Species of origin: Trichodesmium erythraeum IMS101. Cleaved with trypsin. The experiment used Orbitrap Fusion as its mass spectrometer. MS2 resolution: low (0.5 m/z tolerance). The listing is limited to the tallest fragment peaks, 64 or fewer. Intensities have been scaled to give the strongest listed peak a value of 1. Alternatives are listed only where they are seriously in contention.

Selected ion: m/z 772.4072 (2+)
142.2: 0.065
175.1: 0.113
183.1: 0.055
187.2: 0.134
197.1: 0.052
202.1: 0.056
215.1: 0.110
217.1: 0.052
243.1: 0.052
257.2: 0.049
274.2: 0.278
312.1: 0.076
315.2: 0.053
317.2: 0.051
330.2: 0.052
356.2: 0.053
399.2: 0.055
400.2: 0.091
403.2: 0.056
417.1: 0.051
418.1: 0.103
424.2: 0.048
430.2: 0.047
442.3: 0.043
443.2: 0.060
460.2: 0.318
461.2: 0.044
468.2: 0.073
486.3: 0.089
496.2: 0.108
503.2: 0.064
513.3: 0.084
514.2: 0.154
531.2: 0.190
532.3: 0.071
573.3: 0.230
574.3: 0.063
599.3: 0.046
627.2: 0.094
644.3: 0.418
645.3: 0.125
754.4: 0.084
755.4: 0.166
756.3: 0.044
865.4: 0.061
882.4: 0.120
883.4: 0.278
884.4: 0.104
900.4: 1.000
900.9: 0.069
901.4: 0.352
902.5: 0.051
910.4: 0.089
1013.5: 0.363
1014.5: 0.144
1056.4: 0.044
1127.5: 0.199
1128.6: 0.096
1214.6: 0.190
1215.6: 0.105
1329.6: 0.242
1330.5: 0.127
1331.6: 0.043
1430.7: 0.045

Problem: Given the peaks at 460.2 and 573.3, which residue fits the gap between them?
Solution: Gap 113.1: leucine or isoleucine (L/I), residue mass 113.1.

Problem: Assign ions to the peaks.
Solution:
175.1  y1
274.2  y2
403.2  y3
460.2  y4
573.3  y5
900.4  y8
1013.5  y9
1127.5  y10
1214.6  y11
1329.6  y12
1430.7  y13
215.1  b2
330.2  b3
417.1  b4
531.2  b5
257.2  y2-NH3
442.3  y4-H2O
443.2  y4-NH3
197.1  b2-H2O
312.1  b3-H2O
399.2  b4-H2O
400.2  b4-NH3
513.3  b5-H2O
514.2  b5-NH3
627.2  b6-NH3
187.2  a2
503.2  a5
644.3  y6 or b6
754.4  b7-H2O or y7-H2O
755.4  y7-NH3 or b7-NH3
882.4  b8-H2O or y8-H2O
883.4  b8-NH3 or y8-NH3
461.2  y4 M+1
532.3  b5 M+1
574.3  y5 M+1
1014.5  y9 M+1
1128.6  y10 M+1
1215.6  y11 M+1
1330.5  y12 M+1

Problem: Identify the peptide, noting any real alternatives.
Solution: ITDSNIQQALGEVR (0.99)

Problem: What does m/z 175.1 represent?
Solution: The identity of the m/z 175.1 peak is y1: the last residue (R), charge 1+.

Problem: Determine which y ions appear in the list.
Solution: y1, y2, y3, y4, y5, y8, y9, y10, y11, y12 and y13.